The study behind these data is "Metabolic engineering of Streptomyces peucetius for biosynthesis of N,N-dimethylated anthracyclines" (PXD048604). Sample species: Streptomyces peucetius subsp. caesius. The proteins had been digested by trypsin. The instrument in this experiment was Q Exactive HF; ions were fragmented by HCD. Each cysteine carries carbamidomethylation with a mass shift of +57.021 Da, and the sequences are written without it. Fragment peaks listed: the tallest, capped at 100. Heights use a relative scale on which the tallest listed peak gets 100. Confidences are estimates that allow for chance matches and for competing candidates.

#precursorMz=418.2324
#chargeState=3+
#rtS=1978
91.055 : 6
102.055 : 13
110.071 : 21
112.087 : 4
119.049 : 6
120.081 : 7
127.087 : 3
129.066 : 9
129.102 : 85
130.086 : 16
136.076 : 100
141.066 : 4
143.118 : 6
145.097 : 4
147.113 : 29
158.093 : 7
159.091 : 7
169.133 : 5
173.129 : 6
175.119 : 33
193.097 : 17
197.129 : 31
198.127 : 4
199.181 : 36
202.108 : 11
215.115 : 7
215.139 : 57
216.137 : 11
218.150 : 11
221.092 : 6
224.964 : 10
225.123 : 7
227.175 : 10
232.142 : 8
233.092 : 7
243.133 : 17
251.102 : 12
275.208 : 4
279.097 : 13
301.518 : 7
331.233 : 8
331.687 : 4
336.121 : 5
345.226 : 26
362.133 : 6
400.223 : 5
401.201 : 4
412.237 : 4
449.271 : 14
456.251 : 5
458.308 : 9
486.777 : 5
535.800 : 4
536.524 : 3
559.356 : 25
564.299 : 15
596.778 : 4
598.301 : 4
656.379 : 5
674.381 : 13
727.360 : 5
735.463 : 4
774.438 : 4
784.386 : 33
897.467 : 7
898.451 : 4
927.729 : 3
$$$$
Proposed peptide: ILEIGYDSSKK
Assignment confidence: very strong
Mods: none
Monoisotopic mass: 1251.6711 Da
Explained intensity: 43%
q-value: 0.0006
Neutral mass: 1251.675 Da
Residues whose order the peaks leave open: none
Peak identities: Imm-E at 102.06, y1-H2O at 129.10, y1-NH3 at 130.09, Imm-Y at 136.08, y1 at 147.11, a2 at 199.18, y4-H2O++ at 216.14, b2 at 227.18, y2 at 275.21, int(GYD) at 336.12, y4 at 449.27, y5 at 564.30, y6 at 727.36, y7 at 784.39, y8 at 897.47
Looks chimeric with: YDTILGR, 2+, precursor 419.23. Ions: y1 at 175.12, y2 at 232.14, b2 at 279.10, y3 at 345.23, y4 at 458.31, y5 at 559.36, y6 at 674.38